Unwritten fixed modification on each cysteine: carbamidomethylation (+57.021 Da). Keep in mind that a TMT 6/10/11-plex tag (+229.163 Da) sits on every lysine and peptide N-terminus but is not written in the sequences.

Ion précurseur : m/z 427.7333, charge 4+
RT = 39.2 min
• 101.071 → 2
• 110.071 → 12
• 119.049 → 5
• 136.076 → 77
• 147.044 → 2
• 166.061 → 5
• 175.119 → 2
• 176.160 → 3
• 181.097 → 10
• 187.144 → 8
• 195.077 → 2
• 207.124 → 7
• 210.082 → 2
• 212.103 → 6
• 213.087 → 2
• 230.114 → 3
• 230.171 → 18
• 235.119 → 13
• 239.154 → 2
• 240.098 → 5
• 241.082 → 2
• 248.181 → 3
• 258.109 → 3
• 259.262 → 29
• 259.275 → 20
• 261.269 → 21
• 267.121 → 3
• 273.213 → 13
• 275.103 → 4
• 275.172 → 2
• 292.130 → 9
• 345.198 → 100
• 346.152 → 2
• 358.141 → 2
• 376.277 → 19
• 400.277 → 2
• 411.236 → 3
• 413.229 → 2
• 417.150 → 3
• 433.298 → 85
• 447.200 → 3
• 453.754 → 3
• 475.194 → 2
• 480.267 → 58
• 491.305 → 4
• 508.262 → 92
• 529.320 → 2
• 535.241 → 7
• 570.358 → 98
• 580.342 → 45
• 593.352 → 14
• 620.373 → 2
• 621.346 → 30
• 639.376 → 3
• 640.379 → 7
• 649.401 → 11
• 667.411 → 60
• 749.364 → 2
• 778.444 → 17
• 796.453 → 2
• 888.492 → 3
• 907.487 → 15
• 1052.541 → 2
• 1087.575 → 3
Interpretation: DYLYQEPHGK (0.99)
Mods: only the fixed ones
Chemical formula: C73[13C]8H120N16[15N]2O22
Monoisotopic mass: 1706.9034 Da
Protein: Spore coat protein G (cotG, P39801)
Residues: 23-32
Precursor neutral mass: 1706.904 Da
Ion assignments: 345.198 = b1, 570.358 = y3, 508.262 = b2, 433.298 = y2, 136.076 = immonium Y, 667.411 = y4, 480.267 = a2, 621.346 = b3, 376.277 = y1, 230.171 = tag ion, 778.444 = y5-H2O, 907.487 = y6-NH3, 593.352 = a3, 235.119 = int. PH, 110.071 = immonium H, 649.401 = y4-H2O, 292.130 = int. YQ, 207.124 = int. PH-CO, 240.098 = int. QE-H2O, 1087.575 = y7, 230.114 = int. QE-CO, 258.109 = int. QE, 453.754 = y6-H2O++, 796.453 = y5, 101.071 = immonium Q

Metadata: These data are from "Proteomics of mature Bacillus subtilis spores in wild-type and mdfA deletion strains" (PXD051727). Sample source (organism): Bacillus subtilis PY79. Sample details: strain: PY79; material: mature spores; extract: high pH reversed-phase peptide fraction; fraction: 3. enzyme=trypsin. The measurements were made on Orbitrap Fusion.